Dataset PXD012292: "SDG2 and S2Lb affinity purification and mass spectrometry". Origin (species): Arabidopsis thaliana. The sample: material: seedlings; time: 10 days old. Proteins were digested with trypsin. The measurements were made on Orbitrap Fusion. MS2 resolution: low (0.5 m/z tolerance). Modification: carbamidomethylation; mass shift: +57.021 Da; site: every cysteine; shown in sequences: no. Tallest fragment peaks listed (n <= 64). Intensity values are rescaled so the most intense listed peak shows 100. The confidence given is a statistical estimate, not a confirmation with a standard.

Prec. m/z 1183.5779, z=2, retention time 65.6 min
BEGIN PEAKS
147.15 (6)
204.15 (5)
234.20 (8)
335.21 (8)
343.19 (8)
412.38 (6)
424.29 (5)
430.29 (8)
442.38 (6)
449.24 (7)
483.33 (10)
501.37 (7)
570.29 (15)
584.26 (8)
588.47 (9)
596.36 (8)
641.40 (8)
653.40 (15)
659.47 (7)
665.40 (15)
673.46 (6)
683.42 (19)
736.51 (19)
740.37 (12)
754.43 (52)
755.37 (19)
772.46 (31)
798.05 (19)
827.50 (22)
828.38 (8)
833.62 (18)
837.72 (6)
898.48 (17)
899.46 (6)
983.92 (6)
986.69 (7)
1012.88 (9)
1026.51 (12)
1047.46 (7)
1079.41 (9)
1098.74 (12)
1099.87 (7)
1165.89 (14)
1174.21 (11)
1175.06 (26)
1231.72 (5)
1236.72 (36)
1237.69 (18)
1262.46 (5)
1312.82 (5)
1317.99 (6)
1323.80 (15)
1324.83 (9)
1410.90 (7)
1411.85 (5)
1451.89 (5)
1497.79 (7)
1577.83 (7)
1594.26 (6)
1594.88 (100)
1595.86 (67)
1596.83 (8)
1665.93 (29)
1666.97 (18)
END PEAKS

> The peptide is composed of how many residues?
25 amino acid residues.

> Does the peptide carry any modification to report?
No reportable modification.

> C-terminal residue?
Lysine, symbol K.

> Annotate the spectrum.
147.15 y1 +K | 234.20 y2 +S | 335.21 y3 +T | 449.24 y4 +N | 596.36 y5 +F | 653.40 y6 +G | 740.37 y7 +S | 827.50 y8 +S | 898.48 y9 +A | 1026.51 y10 +Q | 1236.72 y12 +PL | 1323.80 y13 +S | 1410.90 y14 +S | 1497.79 y15 +S | 1594.88 y16 +P | 798.05 y16^2 | 1665.93 y17 +A | 833.62 y17^2 | 1012.88 y21^2 | 1098.74 y23^2 +GD | 343.19 b4 | 501.37 b6 +GT | 588.47 b7 +S | 772.46 b9 +LA | 1577.83 y16-17 | 483.33 b6-18 | 570.29 b7-18 | 683.42 b8-18 | 754.43 b9-18 | 1451.89 b16-17 | 673.46 a8 | 1312.82 a15 | 755.37 b9-18 iso1 | 828.38 y8 iso1 | 899.46 y9 iso1 | 1237.69 y12 iso1 | 1324.83 y13 iso1 | 1411.85 y14 iso1 | 1595.86 y16 iso1 | 1666.97 y17 iso1

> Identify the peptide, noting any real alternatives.
GLGDGTSLAPSSSPLQASSGFNTSK (prob. 99%)

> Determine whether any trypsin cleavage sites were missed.
No missed cleavages.

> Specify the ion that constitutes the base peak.
The peak at m/z 1594.88 is the ion y16, which here means the last 16 residues (PSSSPLQASSGFNTSK), charge 1+.

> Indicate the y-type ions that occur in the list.
y1, y2, y3, y4, y5, y6, y7, y8, y9, y10, y12, y13, y14, y15, y16, y17, y21 and y23.